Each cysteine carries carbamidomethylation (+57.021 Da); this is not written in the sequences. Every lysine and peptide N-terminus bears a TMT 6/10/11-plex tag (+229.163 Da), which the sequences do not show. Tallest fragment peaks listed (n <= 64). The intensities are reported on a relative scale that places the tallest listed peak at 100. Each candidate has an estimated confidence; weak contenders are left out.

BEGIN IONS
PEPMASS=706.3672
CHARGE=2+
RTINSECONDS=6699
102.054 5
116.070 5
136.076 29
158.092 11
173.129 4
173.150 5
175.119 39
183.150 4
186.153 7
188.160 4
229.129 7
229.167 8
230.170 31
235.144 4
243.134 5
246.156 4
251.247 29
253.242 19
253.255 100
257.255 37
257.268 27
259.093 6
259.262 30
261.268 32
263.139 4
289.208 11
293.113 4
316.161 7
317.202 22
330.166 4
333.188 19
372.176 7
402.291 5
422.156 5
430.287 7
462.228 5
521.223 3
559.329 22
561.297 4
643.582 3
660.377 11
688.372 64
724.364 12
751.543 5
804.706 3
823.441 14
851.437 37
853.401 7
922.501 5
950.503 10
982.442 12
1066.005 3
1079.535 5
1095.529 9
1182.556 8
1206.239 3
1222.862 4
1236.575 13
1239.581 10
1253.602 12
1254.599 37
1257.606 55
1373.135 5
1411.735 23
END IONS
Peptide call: SIEEYVESAR
Assignment confidence: very strong, 99%
Modified residues: only the fixed ones; Molecular formula: C58[13C]4H99N14[15N]O22; Calculated monoisotopic mass: 1410.7194 Da; Organism: Mytilus galloprovincialis; Precursor neutral mass: 1410.720 Da; Order not fixed by the main ion series: none
Fragment assignments: 102.054 Imm-E, 136.076 Imm-Y, 158.092 y1-NH3, 175.119 y1, 229.129 y2-NH3, 230.170 tag ion, 246.156 y2, 289.208 a1, 316.161 y3-NH3, 317.202 b1, 333.188 y3, 372.176 internal IEE, 402.291 a2, 422.156 internal EEY, 430.287 b2, 462.228 y4, 521.223 internal EEYV, 559.329 b3, 561.297 y5, 660.377 a4, 688.372 b4, 724.364 y6, 823.441 a5, 851.437 b5, 853.401 y7, 922.501 a6, 950.503 b6, 982.442 y8, 1079.535 b7, 1095.529 y9, 1411.735 precursor

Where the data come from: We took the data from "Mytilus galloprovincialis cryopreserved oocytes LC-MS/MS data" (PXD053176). Biological source: Mytilus galloprovincialis. Experimental condition: material: oocytes; multiplexed conditions: seawater control, DMSO 1.5 M, ethylene glycol 1.5 M, each cryoprotectant with flash freezing or monitored slow freezing; fraction: 2. Peptides were produced with trypsin as the protease. The peptides were measured on LTQ Orbitrap Elite.